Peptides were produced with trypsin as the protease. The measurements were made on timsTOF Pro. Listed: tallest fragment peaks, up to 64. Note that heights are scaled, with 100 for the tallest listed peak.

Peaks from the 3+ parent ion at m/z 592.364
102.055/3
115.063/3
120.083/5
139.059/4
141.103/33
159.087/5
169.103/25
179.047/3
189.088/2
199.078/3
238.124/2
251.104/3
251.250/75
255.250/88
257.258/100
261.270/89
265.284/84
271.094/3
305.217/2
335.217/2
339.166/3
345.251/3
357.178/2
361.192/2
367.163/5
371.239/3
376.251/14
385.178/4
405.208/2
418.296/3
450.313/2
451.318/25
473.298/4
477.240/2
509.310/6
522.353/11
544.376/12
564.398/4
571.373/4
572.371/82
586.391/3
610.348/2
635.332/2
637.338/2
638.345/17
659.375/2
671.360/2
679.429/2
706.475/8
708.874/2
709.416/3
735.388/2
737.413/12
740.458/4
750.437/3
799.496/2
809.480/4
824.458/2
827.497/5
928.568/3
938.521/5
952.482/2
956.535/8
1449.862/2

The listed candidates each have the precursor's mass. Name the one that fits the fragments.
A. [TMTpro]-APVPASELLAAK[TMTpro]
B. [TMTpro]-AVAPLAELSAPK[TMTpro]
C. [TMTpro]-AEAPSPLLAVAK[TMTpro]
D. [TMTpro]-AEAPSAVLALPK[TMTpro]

[TMTpro]-APVPASELLAAK[TMTpro], candidate A. Ion types: b and y; matched: 9 for A, 2 for B, 3 for C and 2 for D.

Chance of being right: 90%
Matched peaks: 451.318 y1; 522.353 y2; 706.475 y4; 376.251 b1; 473.298 b2; 572.371 b3; 740.458 b5; 827.497 b6; 956.535 b7; 509.310 y7-H2O^2; 809.480 b6-H2O; 938.521 b7-H2O; 544.376 a3; 799.496 a6; 102.055 imm(E)